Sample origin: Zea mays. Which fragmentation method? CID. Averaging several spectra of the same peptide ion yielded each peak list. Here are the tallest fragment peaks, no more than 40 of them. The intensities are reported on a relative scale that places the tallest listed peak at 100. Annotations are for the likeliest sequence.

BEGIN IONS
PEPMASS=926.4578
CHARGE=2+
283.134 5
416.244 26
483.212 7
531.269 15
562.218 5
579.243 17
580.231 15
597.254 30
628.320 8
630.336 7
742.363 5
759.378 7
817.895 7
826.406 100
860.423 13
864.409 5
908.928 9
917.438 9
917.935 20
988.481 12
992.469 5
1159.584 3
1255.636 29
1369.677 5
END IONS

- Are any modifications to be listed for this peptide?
  None.

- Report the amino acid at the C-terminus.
  K (lysine).

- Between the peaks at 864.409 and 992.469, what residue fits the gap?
  For a gap of 128.060, the match is glutamine (Q), with residue mass 128.059.

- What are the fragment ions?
  283.134 → internal PAN
416.244 → y4
483.212 → b5
531.269 → y5
579.243 → b6-H2O
580.231 → b6-NH3
597.254 → b6
628.320 → y12++
630.336 → y6
742.363 → y14++
759.378 → y7
817.895 → y16-NH3++
826.406 → y16++
860.423 → y8
864.409 → b9
917.438 → p-H2O++
917.935 → p-NH3++
988.481 → y9
992.469 → b10
1255.636 → y12
1369.677 → y13

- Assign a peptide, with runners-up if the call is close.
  {"EAPANNPGLQTEVDPATK": "very strong"}